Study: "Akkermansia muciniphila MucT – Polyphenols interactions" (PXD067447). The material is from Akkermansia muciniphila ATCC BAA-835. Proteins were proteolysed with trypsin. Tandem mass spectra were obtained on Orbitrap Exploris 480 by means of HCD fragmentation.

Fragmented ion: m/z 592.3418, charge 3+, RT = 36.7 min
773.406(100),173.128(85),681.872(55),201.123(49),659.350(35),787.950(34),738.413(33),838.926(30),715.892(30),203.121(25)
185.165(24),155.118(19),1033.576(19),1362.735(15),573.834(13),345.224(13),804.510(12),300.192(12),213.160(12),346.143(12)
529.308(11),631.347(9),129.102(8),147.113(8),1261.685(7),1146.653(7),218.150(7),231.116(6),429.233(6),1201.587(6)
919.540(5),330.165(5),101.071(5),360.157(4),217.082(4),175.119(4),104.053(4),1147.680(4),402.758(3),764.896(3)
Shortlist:
  TVVITDINDFRLGLAK (0.99)
PTMs: none; Molecular formula: C80H135N21O24; Calculated monoisotopic mass: 1773.9989 Da; Mass error: +2.6 ppm; Backbone bonds with an ion: 10 of 15; Protein: L-threonine 3-dehydrogenase (tdh, B2UMC7); Taxon: Akkermansia muciniphila; Observed mass: 1774.004 Da; Order not fixed by the main ion series: T1-V2, F10-L14
Peak annotations:
173.128 → a2
681.872 → y12^2
201.123 → b2
787.950 → y14^2
738.413 → y13^2
185.165 → internal VI-28
1033.576 → y9
1362.735 → y12
573.834 → y10^2
804.510 → y7
300.192 → b3
213.160 → internal VI
631.347 → y11^2
129.102 → y1-18
147.113 → y1
1261.685 → y11
1146.653 → y10
218.150 → y2
429.233 → internal VITD
919.540 → y8
330.165 → internal ITD
217.082 → internal TD
402.758 → y7^2